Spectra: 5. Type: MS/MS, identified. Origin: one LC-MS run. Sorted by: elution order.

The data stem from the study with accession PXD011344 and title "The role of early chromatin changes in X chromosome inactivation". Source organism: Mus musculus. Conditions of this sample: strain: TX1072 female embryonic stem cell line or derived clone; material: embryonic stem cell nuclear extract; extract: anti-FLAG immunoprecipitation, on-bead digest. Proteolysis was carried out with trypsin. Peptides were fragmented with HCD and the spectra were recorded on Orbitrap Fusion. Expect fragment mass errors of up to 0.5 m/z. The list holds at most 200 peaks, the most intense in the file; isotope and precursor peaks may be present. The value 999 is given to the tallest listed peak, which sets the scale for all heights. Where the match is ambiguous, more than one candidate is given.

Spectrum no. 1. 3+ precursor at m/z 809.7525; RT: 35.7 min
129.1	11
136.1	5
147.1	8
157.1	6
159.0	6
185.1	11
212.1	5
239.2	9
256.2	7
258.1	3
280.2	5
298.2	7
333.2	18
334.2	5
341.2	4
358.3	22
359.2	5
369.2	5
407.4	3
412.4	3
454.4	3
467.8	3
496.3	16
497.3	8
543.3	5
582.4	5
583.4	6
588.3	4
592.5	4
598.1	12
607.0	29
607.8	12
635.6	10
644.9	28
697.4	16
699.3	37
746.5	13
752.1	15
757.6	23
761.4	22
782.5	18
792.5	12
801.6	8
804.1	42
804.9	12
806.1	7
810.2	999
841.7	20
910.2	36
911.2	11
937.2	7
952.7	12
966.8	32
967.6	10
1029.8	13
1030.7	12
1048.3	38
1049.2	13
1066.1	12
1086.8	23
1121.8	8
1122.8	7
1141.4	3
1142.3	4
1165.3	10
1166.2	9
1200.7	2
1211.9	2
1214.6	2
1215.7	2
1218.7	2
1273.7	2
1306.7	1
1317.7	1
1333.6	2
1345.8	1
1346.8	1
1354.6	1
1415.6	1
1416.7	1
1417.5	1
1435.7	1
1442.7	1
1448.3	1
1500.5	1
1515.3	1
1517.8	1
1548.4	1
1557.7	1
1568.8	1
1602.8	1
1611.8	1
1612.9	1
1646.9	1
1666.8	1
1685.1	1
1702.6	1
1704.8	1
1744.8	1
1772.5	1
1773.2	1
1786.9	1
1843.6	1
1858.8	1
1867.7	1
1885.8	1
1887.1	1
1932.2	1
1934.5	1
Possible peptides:
1. VRPLNSREEELGEATHIYWK - 0.98
Formula: C108H167N31O33
From protein: Centromere-associated protein E (Cenpe, Q6RT24)
Protein positions: 13-32
Protein's organism: Mus musculus
Identified fragments:
136.1	immonium Y
147.1	y1
159.0	immonium W
239.2	b2-NH3
256.2	b2
333.2	y2
412.4	b7++
467.8	b8-H2O++
496.3	y3
592.5	y4-NH3
607.0	b16+++
644.9	b17+++
699.3	b18+++
746.5	y5
761.4	b19+++
804.1	precursor-H2O+++
841.7	b15++
910.2	b16++
952.7	b8
966.8	b17++
1048.3	b18++
1086.8	y18++
1141.4	b19++
1200.7	y10-NH3
1306.7	b11-NH3
1932.2	b17

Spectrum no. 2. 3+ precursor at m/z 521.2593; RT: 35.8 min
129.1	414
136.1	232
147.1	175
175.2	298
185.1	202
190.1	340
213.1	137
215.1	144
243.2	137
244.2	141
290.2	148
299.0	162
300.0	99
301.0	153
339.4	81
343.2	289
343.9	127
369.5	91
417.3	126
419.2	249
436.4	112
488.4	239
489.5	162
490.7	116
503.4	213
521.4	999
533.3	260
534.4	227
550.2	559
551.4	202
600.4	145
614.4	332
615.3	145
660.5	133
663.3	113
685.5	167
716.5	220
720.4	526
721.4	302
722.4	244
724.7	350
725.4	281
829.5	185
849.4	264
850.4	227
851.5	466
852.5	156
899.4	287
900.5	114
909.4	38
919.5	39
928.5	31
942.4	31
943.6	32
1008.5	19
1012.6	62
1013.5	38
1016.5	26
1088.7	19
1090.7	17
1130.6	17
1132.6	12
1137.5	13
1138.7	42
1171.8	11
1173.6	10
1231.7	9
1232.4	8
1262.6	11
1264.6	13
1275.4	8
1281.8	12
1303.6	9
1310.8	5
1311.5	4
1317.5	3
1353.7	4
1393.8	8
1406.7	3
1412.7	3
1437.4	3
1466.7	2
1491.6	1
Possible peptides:
1. LSREQVEGLMEDR - 0.99
Formula: C63H108N20O24S
From protein: Coiled-coil domain-containing protein 77 (Ccdc77, Q9CZH8)
Protein positions: 238-250
Protein's organism: Mus musculus
Identified fragments:
175.2	y1
290.2	y2
419.2	y3
550.2	y4
551.4	y4 isotope
614.4	b5
615.3	b5 isotope
663.3	y5
685.5	b12-H2O++ or a6
720.4	y6
721.4	y6 isotope
724.7	y12++
849.4	y7
899.4	b8
900.5	b8 isotope
1012.6	b9
1013.5	b9 isotope

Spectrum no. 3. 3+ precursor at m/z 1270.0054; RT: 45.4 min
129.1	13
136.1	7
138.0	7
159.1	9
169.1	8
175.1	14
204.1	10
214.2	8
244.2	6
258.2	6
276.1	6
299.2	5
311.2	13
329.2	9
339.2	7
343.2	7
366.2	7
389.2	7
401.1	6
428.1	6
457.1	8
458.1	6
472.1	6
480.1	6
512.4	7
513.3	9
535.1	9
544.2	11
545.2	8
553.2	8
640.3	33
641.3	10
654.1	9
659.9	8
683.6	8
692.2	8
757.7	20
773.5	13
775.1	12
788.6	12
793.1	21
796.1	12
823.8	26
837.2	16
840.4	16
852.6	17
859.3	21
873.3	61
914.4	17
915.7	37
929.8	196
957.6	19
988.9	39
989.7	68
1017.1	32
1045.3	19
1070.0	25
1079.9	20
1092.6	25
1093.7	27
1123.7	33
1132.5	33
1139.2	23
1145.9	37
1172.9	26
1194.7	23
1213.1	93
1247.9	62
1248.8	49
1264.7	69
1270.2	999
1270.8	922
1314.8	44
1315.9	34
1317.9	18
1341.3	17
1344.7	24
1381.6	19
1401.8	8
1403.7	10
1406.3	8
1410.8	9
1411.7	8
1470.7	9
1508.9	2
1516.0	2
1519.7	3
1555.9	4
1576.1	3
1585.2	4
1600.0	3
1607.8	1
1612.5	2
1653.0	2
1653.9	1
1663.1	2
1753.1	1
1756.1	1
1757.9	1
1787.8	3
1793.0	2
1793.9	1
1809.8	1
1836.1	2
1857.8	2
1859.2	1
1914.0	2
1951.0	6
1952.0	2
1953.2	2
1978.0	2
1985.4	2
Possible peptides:
1. GDGLVAPRPGSVAHPPHVIPNSPPSTPVPHSLPPSPSR - 0.90
Formula: C170H267N51O49
Identified fragments:
175.1	y1
244.2	y2-H2O
343.2	b4
428.1	y4-H2O
513.3	b6
640.3	y6
641.3	y6 isotope
823.8	b17++
840.4	y8
873.3	b18++
929.8	b19++
989.7	b11-H2O
1213.1	y36+++
1247.9	y24++
1314.8	b14
1315.9	b14 isotope
1585.2	b32++
1951.0	y19
1952.0	y19 isotope

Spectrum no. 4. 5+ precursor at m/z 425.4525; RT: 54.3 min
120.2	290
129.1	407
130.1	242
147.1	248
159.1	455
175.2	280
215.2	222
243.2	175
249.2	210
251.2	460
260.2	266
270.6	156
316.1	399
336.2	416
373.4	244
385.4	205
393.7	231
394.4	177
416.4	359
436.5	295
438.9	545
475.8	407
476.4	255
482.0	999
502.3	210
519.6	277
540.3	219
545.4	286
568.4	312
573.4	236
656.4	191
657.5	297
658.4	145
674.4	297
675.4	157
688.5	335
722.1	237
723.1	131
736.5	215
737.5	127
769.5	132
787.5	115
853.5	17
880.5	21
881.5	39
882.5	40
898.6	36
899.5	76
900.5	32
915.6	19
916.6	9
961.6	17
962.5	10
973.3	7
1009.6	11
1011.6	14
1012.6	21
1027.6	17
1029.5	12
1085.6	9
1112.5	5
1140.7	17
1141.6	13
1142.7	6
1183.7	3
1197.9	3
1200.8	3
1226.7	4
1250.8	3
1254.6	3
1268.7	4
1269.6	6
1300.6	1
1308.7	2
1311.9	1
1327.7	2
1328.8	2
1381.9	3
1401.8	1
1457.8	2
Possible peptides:
1. LHLGFIEIREKLEELKR - 0.99
Formula: C97H163N27O26
From protein: Putative RNA-binding protein Luc7-like 2 (Luc7l2, Q7TNC4)
Protein positions: 214-230
Protein's organism: Mus musculus
Identified fragments:
120.2	immonium F
175.2	y1
251.2	b2
336.2	a3
394.4	y6++
416.4	y3
438.9	y10+++
482.0	y11+++
519.6	y12+++
540.3	b9++ or a5
545.4	y4
568.4	b5
656.4	y5-H2O
657.5	y10++
674.4	y5
675.4	y5 isotope
722.1	y11++
769.5	y6-H2O or y12-H2O++
787.5	y6
880.5	y14++
898.6	y7-NH3
1200.8	y9

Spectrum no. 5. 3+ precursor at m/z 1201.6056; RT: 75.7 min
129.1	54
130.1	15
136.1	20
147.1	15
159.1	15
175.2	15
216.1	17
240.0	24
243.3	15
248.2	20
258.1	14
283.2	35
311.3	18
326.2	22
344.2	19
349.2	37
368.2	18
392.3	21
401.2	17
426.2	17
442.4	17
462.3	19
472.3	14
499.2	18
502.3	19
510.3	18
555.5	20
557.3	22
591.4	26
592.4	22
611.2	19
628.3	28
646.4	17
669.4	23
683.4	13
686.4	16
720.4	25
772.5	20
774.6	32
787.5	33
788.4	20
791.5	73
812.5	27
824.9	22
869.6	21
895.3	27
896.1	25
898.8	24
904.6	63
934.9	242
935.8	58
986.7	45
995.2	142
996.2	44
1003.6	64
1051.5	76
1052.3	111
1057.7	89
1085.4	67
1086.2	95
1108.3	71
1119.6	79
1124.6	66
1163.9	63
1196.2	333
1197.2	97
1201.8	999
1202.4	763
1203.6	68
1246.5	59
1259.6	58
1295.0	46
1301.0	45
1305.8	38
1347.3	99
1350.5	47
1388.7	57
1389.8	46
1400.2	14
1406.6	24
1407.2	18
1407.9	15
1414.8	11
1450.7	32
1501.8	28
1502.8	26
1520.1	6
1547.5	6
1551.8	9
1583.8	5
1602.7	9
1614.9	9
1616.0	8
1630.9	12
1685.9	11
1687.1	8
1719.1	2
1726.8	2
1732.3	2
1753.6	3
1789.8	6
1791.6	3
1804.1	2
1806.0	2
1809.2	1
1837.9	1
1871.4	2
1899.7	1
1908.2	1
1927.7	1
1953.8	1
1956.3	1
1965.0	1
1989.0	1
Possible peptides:
1. NTQGTTTSSHTSASADIEKAILEQQVLAEELTTK - 0.99
Formula: C150H252N42O60
From protein: Microtubule-actin cross-linking factor 1, isoforms 1/2/3/4 (Macf1, Q9QXZ0)
Protein positions: 1444-1477
Protein's organism: Mus musculus
Identified fragments:
129.1	y1-H2O
147.1	y1
175.2	y3++
216.1	b2
248.2	y2
326.2	b3-H2O
344.2	b3
349.2	y3
401.2	b4
462.3	y4
502.3	b5
591.4	y5
720.4	y6
774.6	b16++
904.6	y8
995.2	b20++
1003.6	y9
1051.5	b21++
1086.2	y19++
1108.3	b22++
1119.6	b32+++
1259.6	y11
1295.0	y24++
1301.0	b25++
1350.5	b26++
1388.7	y12
1389.8	y12 isotope
1414.8	b15-H2O
1450.7	y27++
1501.8	y13
1502.8	y13 isotope
1614.9	y14
1616.0	y14 isotope
1789.8	b18
1989.0	b20